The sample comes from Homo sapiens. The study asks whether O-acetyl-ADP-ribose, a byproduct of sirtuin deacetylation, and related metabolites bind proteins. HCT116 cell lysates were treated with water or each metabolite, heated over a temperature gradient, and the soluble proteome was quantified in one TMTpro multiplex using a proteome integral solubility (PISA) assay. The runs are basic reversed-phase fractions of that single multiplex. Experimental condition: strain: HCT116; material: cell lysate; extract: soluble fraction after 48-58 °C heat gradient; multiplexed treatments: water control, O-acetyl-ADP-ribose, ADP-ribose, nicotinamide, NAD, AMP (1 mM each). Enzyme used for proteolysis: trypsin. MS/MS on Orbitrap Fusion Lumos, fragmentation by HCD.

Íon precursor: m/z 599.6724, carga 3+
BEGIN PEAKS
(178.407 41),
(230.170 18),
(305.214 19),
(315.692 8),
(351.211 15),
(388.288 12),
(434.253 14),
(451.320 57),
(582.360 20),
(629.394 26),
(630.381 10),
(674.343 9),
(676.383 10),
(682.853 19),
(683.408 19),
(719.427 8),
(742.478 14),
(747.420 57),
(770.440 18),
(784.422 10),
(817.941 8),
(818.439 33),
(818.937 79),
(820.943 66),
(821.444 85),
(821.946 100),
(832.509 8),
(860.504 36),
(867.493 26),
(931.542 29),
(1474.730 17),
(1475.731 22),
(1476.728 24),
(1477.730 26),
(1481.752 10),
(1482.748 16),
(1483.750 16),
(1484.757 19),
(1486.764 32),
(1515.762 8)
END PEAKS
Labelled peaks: 451.320 = y1 | 629.394 = b4-H2O | 305.214 = tag ion
What it could be:
* (tmtpro)-AASITSEVFNK(tmtpro) + a sodium ion in place of a proton (+21.982 Da) (site open) (30%)
* (tmtpro)-AFRHNSALQRHR (10%)
Observed mass: 1795.995 Da